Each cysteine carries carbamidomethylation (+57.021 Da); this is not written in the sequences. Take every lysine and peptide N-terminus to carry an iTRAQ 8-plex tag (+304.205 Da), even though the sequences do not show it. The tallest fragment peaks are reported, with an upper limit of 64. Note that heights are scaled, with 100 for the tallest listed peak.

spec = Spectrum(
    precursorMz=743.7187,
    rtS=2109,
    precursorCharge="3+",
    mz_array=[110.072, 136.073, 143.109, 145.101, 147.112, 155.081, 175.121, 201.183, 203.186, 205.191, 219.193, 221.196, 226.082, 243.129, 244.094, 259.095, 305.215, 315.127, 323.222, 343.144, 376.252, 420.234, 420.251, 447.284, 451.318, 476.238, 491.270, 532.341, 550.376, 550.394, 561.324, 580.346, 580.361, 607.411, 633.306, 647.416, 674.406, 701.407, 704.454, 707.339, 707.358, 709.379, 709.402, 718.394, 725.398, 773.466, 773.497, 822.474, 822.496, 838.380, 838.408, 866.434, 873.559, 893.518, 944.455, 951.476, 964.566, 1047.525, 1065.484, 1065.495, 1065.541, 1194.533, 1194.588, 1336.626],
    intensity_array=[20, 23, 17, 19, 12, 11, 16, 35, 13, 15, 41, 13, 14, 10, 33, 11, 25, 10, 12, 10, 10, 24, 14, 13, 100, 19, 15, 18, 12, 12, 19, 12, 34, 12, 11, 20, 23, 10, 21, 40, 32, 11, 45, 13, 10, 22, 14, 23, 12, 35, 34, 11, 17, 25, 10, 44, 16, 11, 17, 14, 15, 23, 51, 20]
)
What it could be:
* DATDMLNEAAALEEK (very high, 99%)
PTMs: only the fixed ones
Molecular formula: C80[13C]14H157N23[15N]2O34S
Precursor mass error: -5.1 ppm
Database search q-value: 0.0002
Measured neutral mass: 2228.134 Da
Labelled peaks:
m/z 305.215: whole tag
m/z 315.127: internal-NEA
m/z 420.234: b1
m/z 451.318: y1
m/z 491.270: b2
m/z 580.361: y2
m/z 707.358: b4
m/z 709.402: y3
m/z 822.496: y4
m/z 838.380: b5
m/z 893.518: y5
m/z 951.476: b6
m/z 964.566: y6
m/z 1047.525: b7-18
m/z 1336.626: b10

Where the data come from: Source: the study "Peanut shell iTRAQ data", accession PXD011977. The sample was obtained from Arachis hypogaea. Sample details: run type: fraction series; material: shell; extract: high-pH reversed-phase peptide fraction; itraq channels: mixed treatment conditions. Digestion: trypsin. The spectra were recorded on TripleTOF 5600.